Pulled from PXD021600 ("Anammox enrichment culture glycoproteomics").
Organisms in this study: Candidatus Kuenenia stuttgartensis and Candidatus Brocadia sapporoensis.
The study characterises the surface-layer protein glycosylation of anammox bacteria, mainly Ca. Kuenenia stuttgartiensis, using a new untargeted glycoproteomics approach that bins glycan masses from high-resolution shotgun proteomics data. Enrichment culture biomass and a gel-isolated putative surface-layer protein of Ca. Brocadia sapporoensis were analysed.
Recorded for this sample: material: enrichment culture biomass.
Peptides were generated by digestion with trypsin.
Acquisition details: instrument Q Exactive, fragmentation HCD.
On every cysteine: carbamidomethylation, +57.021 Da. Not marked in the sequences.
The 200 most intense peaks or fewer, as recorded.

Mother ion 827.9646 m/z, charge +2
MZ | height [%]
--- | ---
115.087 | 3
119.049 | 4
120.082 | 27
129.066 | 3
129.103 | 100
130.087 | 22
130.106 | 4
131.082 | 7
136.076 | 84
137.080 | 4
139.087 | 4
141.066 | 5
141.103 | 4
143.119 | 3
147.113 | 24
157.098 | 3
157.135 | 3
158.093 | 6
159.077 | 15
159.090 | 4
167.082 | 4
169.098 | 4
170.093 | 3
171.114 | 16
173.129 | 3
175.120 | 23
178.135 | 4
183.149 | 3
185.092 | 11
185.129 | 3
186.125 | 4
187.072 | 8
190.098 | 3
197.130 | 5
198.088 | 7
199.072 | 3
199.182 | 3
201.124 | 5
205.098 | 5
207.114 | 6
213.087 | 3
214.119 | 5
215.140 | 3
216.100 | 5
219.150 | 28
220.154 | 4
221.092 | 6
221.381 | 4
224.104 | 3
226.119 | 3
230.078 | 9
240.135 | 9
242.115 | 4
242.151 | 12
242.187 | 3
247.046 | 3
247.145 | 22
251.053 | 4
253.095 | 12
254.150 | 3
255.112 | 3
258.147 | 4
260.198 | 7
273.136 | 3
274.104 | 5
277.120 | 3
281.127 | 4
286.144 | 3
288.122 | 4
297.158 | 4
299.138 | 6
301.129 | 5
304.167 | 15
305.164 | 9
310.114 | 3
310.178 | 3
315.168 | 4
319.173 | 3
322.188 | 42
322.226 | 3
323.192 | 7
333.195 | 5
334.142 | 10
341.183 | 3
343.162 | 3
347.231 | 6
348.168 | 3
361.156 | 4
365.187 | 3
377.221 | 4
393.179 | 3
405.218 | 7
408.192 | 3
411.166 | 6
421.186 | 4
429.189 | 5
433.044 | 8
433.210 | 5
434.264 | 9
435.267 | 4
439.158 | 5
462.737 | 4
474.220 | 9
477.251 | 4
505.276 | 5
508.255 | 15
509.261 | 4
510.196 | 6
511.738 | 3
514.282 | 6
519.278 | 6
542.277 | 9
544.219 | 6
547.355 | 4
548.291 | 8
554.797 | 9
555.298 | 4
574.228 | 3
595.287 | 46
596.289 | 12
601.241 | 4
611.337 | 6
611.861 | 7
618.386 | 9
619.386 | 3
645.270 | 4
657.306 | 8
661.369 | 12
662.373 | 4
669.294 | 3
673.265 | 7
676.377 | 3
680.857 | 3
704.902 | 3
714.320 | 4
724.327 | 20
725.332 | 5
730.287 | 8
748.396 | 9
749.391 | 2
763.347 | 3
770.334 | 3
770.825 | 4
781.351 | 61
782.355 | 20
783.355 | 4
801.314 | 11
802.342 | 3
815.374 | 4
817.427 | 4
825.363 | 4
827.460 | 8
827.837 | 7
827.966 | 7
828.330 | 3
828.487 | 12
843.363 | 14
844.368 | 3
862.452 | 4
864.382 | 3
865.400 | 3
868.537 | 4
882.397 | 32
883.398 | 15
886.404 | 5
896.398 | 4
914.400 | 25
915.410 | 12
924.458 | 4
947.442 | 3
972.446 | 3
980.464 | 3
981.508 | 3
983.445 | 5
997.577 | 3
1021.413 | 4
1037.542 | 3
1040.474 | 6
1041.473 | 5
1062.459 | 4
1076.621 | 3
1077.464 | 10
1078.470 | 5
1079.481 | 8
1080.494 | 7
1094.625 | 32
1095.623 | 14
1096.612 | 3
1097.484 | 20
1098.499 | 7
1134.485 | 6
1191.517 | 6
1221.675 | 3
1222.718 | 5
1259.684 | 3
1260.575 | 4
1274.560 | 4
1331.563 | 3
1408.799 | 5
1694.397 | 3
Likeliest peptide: VFGEKPEHLAISSIK
P(correct): 99%
Alternative assignments: none
Modified residues: none
Formula: C76H123N19O22
Calculated mass: 1653.9090 Da
Cleavages seen: 13 of 14
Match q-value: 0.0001
Protein match: 3-oxoacyl-[acyl-carrier-protein] synthase 2 (fabF, Q1Q2X4)
Location: 314-328
Species: Kuenenia stuttgartiensis
Precursor neutral mass: 1653.915 Da
Ion assignments: 120.082: immonium F, 129.103: y1-H2O, 130.087: y1-NH3, 130.106: y1-H2O isotope, 147.113: y1, 219.150: a2, 220.154: a2 isotope, 242.187: y2-H2O, 247.145: b2, 260.198: y2, 297.158: internal-GEK-H2O, 304.167: b3, 315.168: internal-GEK, 322.188: internal-HLA, 323.192: internal-HLA isotope, 334.142: internal-FGE, 347.231: y3, 405.218: a4, 433.210: b4, 434.264: y4, 435.267: y4 isotope, 462.737: b8 2+, 477.251: internal-PEHL, 519.278: b9 2+, 547.355: y5, 554.797: b10 2+, 555.298: b10 2+ isotope, 611.337: b11 2+, 611.861: y11 2+, 618.386: y6, 619.386: y6 isotope, 661.369: internal-PEHLAI, 662.373: internal-PEHLAI isotope, 676.377: y12 2+, 704.902: y13 2+, 827.966: precursor 2+, 868.537: y8, 924.458: b8, 997.577: y9, 1037.542: b9, 1076.621: y10-H2O, 1094.625: y10, 1095.623: y10 isotope, 1221.675: b11, 1222.718: y11, 1408.799: y13